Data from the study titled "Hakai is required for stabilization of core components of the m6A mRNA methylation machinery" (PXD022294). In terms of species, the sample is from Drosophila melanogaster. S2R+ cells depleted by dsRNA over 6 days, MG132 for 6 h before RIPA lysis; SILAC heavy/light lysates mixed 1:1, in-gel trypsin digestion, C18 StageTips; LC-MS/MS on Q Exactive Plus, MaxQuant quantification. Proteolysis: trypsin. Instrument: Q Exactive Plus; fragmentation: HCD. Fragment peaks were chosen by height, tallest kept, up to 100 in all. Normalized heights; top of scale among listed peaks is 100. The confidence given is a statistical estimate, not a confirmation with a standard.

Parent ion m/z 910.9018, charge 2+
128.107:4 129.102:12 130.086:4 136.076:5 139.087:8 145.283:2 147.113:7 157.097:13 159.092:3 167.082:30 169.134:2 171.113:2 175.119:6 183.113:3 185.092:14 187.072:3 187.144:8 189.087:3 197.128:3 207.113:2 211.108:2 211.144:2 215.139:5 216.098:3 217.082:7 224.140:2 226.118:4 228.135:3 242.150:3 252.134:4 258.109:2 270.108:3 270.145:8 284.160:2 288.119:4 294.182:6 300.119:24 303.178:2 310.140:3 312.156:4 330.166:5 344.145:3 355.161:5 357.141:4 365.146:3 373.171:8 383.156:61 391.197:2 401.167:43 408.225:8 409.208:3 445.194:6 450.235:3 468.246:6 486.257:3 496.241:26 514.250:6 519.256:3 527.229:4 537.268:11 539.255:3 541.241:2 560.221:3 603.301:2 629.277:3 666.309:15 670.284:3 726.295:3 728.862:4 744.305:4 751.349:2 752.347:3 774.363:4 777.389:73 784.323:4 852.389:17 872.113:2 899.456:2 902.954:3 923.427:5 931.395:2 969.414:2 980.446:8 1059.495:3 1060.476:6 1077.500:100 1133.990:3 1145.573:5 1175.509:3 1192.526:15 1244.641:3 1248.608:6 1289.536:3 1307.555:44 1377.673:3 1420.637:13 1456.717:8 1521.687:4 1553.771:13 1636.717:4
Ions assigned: 1077.500 y9 | 383.156 b4-H2O | 1307.555 y11 | 401.167 b4 | 167.082 b2-H2O | 496.241 b5-H2O | 300.119 b3 | 852.389 y6 | 1192.526 y10 | 666.309 y5 | 185.092 b2 | 157.097 a2 | 1420.637 y12 | 129.102 y1-H2O | 537.268 y4 | 408.225 y3 | 187.144 int(TI-CO) | 980.446 y8 | 373.171 a4 | 147.113 y1 | 217.082 int(DT) | 445.194 int(DTID) | 1060.476 y9-NH3 | 514.250 b5 | 294.182 y2 | 215.139 int(TI) | 923.427 y7 | 330.166 int(DTI) | 312.156 int(DTI-H2O) | 1636.717 y14 | 1521.687 y13 | 288.119 int(ADT) | 744.305 b7 | 226.118 int(PGA) | 130.086 y1-NH3 | 189.087 int(DT-CO) | 197.128 int(TI-H2O) | 1059.495 y9-H2O | 1289.536 y11-H2O | 726.295 b7-H2O | 629.277 b6 | 670.284 int(PGAWEE) | 270.108 int(DPG) | 1175.509 y10-NH3 | 486.257 a5 | 159.092 imm W | 519.256 y4-H2O | 187.072 int(AD) | 539.255 y9(2+) | 752.347 y13-H2O(2+) | 344.145 int(IDD) | 391.197 y3-NH3 | 969.414 b10 | 541.241 int(PGAWE)
Candidate peptides:
1. (+42.01)-AADTIDDPGAWEENFK (85%)
2. none of these (15%)
Elemental formula: C80H113N19O30
Calculated monoisotopic mass: 1819.7901 Da
Mass error: -0.6 ppm
Explained intensity: 71%
Bond coverage: 14 of 15
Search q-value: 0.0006
Species: Drosophila melanogaster
Observed mass: 1819.789 Da
Residues whose order the peaks leave open: A1-A2